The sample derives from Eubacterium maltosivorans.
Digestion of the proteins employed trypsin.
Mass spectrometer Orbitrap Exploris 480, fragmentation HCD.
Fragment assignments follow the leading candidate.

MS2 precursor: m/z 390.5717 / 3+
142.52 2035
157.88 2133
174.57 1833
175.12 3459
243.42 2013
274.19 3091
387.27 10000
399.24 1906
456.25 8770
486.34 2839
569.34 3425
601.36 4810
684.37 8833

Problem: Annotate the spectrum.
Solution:
175.12  y1
274.19  y2
387.27  y3
486.34  y4
601.36  y5
456.25  b4
569.34  b5
684.37  b6

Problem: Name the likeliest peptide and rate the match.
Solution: RLEGLDVLVR, 0.99